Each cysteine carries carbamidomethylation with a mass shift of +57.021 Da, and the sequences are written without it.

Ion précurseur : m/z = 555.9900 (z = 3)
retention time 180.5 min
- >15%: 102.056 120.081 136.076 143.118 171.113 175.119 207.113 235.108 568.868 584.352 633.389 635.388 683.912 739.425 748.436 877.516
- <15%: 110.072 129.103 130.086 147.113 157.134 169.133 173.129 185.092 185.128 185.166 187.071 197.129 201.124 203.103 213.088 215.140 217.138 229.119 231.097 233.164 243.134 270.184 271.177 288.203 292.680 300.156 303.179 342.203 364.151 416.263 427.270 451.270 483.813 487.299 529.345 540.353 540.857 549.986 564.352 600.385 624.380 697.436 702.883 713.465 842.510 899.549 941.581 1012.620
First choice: GLETEGLLRIPGAAIR
Match probability: 99%
Also possible: nothing close
Mods: none
Molecular formula: C73H128N22O22
Error: -5.5 ppm
Cleavages seen: 12 of 15
From protein: Rho GTPase-activating protein 18 (ARHGAP18, Q8N392)
Fragment matches: 143.118 a2, 748.436 y14(2+), 683.912 y13(2+), 568.868 y11(2+), 171.113 b2, 633.389 y12(2+), 739.425 y14-H2O(2+), 584.352 y6, 175.119 y1, 102.056 Imm-E, 483.813 y9(2+), 215.140 int LE-CO, 292.680 y6(2+), 300.156 b3, 213.088 int ET-H2O, 243.134 int LE, 231.097 int ET, 427.270 y8(2+), 487.299 y5, 697.436 y7, 271.177 y2-NH3, 187.071 int EG, 203.103 int ET-CO, 540.857 y10(2+)+i, 549.986 precursor-H2O(3+), 540.353 y10(2+), 288.203 y2, 624.380 y12-H2O(2+), 185.128 int AI, 157.134 int AI-CO

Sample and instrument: In terms of species, the sample is from Homo sapiens. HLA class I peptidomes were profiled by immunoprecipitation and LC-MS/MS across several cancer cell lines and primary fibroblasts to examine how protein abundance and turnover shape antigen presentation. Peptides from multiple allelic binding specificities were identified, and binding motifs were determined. Recorded for this sample: material: cells; extract: HLA class I bound peptides (immunoprecipitation); fraction: SCX fraction 2. Fragmentation type: HCD.